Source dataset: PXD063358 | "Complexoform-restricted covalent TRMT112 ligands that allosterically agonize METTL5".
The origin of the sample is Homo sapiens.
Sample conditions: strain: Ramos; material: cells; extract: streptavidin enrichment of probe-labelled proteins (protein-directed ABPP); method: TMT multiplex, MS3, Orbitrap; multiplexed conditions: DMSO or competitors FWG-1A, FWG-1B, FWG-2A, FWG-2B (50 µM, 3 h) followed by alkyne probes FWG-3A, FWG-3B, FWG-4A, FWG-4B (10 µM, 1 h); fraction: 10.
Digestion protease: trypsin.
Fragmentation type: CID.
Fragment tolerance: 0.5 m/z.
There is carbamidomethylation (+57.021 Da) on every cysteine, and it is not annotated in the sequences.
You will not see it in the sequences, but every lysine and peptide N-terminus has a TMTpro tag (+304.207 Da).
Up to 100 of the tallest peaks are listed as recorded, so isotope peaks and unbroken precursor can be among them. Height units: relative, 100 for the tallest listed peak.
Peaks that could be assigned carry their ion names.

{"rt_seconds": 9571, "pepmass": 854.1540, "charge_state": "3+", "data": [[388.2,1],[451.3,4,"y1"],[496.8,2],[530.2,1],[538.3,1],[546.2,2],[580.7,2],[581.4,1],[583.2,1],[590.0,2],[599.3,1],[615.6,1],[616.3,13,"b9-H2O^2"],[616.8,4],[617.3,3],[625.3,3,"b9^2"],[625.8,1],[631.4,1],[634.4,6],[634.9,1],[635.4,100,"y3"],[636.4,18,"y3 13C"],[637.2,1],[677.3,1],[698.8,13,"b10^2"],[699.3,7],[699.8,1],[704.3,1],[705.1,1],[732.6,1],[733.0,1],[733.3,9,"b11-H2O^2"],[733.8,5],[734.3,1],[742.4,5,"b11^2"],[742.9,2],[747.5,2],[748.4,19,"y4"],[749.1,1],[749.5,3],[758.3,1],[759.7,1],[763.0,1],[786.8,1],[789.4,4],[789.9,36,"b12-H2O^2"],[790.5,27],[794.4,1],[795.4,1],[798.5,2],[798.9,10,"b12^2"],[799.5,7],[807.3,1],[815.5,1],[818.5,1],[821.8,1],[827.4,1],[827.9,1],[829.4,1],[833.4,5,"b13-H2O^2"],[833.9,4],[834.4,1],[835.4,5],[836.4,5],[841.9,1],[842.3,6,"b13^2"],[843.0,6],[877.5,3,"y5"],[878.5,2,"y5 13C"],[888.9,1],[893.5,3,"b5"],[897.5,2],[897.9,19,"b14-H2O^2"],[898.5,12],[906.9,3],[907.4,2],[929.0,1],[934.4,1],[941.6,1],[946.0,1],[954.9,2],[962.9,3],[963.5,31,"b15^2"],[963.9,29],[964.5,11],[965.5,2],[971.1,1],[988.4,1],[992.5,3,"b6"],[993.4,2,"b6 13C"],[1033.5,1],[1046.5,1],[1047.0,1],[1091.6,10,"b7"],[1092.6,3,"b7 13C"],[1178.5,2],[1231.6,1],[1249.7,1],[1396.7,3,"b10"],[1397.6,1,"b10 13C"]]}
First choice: VQFDVVVSAFSLSELPSK (prob. 99%)
Chemical formula: C106[13C]14H192N22[15N]4O34
Calculated mass: 2559.4445 Da
Precursor mass error: -1.7 ppm
Intensity explained: 60%
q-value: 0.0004
From protein: Ribosome assembly protein METTL17, mitochondrial (METTL17, Q9H7H0)
Position in protein: 257-274
Observed mass: 2559.440 Da
Residues the ladder does not order: V1-V5, S8-A9, P16-S17